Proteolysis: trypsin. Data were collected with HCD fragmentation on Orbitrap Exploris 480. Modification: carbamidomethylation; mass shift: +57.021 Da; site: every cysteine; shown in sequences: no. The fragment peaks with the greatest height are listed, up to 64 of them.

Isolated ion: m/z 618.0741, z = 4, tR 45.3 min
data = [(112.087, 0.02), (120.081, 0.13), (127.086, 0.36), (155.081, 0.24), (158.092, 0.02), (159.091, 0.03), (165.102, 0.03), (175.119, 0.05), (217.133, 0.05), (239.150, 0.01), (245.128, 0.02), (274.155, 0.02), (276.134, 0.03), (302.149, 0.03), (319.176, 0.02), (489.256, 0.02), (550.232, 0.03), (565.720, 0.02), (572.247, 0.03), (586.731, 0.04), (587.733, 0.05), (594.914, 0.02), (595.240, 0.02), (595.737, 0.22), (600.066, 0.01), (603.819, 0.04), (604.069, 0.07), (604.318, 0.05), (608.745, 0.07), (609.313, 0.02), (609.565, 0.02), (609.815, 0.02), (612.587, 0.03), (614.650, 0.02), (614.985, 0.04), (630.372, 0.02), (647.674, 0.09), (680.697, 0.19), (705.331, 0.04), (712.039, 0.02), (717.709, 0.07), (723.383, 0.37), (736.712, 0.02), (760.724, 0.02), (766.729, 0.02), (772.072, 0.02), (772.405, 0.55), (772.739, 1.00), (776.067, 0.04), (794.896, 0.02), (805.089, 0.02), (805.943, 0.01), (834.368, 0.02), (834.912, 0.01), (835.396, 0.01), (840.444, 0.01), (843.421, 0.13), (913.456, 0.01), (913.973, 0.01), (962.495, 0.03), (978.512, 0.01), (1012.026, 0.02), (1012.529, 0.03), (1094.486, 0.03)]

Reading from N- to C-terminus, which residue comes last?
R, arginine.

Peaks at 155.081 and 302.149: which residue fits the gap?
With a residue mass of 147.068, phenylalanine (F) matches the gap of 147.068.

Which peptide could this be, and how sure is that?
{"GPFQVVRPPLRQPYESEQWR": "confident, 99%"}

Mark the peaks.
{"y1": 175.119, "y3": 489.256, "y3++": 245.128, "y5": 705.331, "y6": 834.368, "y8": 1094.486, "y12++": 794.896, "y13++": 843.421, "y14+++": 614.650, "y15+++": 647.674, "y16+++": 680.697, "y17+++": 723.383, "y18+++": 772.405, "y19++++": 603.819, "b2": 155.081, "b3": 302.149, "y1-NH3": 158.092, "y13-NH3++": 834.912, "y15-NH3++": 962.495, "y16-NH3++": 1012.026, "a2": 127.086, "a3": 274.155, "int FQ": 276.134, "immonium R-NH3": 112.087, "immonium F": 120.081, "immonium W": 159.091, "y19++++ isotope": 604.069, "y19++++ 2nd isotope": 604.318, "y14+++ isotope": 614.985, "y18+++ isotope": 772.739, "y16-NH3++ isotope": 1012.529}